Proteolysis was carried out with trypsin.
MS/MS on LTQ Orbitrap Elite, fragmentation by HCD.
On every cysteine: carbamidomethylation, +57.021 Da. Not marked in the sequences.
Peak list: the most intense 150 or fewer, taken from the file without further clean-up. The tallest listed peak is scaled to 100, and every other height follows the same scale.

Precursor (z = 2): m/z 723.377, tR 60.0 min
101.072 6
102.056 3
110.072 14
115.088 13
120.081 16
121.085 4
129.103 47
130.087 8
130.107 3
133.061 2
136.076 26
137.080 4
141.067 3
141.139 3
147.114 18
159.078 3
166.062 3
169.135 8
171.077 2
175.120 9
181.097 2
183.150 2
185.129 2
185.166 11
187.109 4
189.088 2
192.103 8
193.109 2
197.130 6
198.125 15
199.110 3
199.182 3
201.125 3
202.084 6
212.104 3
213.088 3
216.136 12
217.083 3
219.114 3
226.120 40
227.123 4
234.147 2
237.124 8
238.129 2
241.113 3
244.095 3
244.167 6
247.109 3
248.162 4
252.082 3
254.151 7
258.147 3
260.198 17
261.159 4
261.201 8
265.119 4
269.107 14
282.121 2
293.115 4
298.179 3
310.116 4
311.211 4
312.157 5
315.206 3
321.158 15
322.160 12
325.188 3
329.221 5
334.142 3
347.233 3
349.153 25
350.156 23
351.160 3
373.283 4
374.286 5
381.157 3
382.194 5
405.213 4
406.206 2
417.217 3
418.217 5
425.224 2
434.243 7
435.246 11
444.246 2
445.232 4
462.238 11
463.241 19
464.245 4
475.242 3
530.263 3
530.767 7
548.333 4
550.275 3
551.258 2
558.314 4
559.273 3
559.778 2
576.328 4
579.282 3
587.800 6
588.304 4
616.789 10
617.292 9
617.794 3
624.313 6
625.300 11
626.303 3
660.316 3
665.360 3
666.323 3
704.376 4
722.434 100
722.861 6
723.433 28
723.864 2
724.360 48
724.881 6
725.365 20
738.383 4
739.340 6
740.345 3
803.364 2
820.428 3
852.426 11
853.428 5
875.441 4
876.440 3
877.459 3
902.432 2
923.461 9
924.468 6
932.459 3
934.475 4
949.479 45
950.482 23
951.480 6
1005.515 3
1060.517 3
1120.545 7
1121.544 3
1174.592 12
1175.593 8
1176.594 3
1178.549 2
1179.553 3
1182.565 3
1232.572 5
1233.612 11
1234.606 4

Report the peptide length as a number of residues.
Residues: 14.

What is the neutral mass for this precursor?
First m/z − 1.00728, then × 2: 1444.739 Da.

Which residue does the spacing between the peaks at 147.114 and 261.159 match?
The peaks are 114.045 apart, matching asparagine (N) with residue mass 114.043.

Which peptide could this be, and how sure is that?
GTIPQPNIGYGSNK
Confidence in the match: very strong

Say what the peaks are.
147.114 [y(1)] | 261.159 [y(2)] | 405.213 [y(4)] | 625.300 [y(6)] | 738.383 [y(7)] | 852.426 [y(8)] | 949.479 [y(9)] | 475.242 [y(9)++] | 1174.592 [y(11)] | 587.800 [y(11)++] | 159.078 [b(2)] | 129.103 [y(1)-H2O] | 130.087 [y(1)-NH3] | 932.459 [y(9)-NH3] | 1060.517 [y(10)-NH3] | 530.263 [y(10)-H2O++] | 579.282 [y(11)-NH3++] | 141.067 [b(2)-H2O] | 254.151 [b(3)-H2O] | 244.167 [a(3)] | 325.188 [internal PNI] | 101.072 [immonium Q] | 136.076 [immonium Y] | 130.107 [y(1)-H2O 13C] | 137.080 [immonium Y 13C] | 588.304 [y(11)++ 13C] | 626.303 [y(6) 13C] | 853.428 [y(8) 13C] | 950.482 [y(9) 13C] | 951.480 [y(9) 13C2] | 1175.593 [y(11) 13C] | 1176.594 [y(11) 13C2]